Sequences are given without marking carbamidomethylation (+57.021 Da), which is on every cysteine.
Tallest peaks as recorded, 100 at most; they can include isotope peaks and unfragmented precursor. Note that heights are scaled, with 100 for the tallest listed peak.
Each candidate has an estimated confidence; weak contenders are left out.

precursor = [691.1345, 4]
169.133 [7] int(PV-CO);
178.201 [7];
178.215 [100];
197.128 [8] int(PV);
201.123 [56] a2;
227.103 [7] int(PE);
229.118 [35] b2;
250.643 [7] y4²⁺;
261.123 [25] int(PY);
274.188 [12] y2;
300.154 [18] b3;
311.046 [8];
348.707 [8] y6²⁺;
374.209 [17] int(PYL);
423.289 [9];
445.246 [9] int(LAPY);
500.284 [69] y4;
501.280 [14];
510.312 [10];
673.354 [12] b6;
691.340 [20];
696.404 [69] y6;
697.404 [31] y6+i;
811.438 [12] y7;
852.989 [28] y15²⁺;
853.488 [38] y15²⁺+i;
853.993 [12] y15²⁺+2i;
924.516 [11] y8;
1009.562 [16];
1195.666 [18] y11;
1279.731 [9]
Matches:
* DLAPYLPSVTPGLK[+114.0429]ASLLDPVPEVR [90%]
Modified residues: a diglycine remnant of ubiquitin on K14
Monoisotopic mass: 2760.5062 Da
Precursor mass error: +1.0 ppm
Backbone bonds with an ion: 10 of 24
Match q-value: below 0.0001
Source protein: Stalled ribosome sensor GCN1 (GCN1, Q92616)
Neutral mass: 2760.509 Da

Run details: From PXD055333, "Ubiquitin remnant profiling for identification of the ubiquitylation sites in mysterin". Species of origin: Homo sapiens. The protease here was trypsin. Which instrument and fragmentation? Orbitrap Fusion Lumos and HCD.